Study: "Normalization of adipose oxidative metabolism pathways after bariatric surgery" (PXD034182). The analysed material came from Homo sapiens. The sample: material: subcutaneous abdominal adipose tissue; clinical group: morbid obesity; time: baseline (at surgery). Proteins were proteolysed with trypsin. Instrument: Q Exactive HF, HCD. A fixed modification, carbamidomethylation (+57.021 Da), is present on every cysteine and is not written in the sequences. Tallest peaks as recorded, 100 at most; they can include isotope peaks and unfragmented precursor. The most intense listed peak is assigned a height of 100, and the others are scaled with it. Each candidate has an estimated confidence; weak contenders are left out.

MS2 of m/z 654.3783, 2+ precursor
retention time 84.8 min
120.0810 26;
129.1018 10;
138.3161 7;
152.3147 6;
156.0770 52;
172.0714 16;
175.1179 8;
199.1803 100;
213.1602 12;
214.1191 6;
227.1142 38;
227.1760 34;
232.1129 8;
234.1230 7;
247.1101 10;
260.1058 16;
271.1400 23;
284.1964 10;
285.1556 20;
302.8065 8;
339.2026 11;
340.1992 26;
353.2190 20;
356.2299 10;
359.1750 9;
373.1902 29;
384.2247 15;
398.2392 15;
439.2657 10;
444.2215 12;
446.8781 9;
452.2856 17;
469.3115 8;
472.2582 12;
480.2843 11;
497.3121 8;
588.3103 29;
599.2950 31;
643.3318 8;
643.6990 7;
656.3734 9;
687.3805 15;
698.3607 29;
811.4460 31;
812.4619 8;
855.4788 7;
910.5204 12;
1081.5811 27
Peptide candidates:
1. LLGNVLVCVLAH [99%]
Modifications: only the fixed ones | Chemical formula: C59H102N16O15S | Calculated monoisotopic mass: 1306.7431 Da | Intensity explained: 71% | Source protein: Hemoglobin subunit beta (HBB, P68871) | Species: Homo sapiens | Cleavage: one end was not made by the enzyme
Peak identities: 156.0770 y1, 172.0714 GN internal, 199.1803 a2, 213.1602 VL internal, 214.1191 NV internal, 227.1142 y2, 227.1760 b2, 232.1129 VC-28 internal, 260.1058 VC internal, 271.1400 GNV internal, 284.1964 b3, 285.1556 LGN internal, 340.1992 y3, 359.1750 VCV internal, 373.1902 LVC internal, 384.2247 LGNV internal, 398.2392 b4, 439.2657 y4, 469.3115 a5, 472.2582 VLVC internal, 480.2843 b5-17, 497.3121 b5, 599.2950 y5, 698.3607 y6, 811.4460 y7, 910.5204 y8, 1081.5811 y10